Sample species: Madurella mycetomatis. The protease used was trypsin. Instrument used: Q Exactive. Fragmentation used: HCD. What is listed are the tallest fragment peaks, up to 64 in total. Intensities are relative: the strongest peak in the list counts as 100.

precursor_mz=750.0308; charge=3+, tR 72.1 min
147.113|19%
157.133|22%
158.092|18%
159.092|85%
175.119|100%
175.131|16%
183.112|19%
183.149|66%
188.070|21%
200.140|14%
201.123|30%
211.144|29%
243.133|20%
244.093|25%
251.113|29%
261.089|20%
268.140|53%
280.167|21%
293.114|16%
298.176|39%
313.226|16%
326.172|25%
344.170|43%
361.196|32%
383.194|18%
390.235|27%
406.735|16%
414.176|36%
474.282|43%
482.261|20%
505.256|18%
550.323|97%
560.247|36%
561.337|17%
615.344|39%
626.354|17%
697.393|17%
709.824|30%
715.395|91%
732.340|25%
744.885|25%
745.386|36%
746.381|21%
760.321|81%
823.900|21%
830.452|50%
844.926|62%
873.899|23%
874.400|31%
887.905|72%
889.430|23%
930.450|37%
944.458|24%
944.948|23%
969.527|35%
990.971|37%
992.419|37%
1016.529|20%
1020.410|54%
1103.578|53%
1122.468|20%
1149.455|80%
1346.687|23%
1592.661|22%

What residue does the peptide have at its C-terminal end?
Arginine, R.

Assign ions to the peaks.
y1 (175.119), y8++ (550.323), imm(W) (159.092), b6 (760.321), b9 (1149.455), b14++ (887.905), y13++ (844.926), b8 (1020.410), b2 (268.140), y6 (830.452), y2-NH3 (344.170), y3 (474.282), y15++ (990.971), a8 (992.419), y11++ iso1 (745.386), b4 (560.247), b3-NH3 (414.176), y7-NH3 (969.527), y2 (361.196), b11++ (709.824), b2-NH3 (251.113), y11++ (744.885), b15++ (944.458), internal-EI (243.133), internal-EM (261.089), y1-NH3 (158.092), internal-YE (293.114)

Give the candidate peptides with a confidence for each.
[-17.0265]-QRYEAEMEEIRNLEIWR [very high]

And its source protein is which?
Ketol-acid reductoisomerase, mitochondrial (MMYC01_202957, A0A175WE38), residues 376 to 392.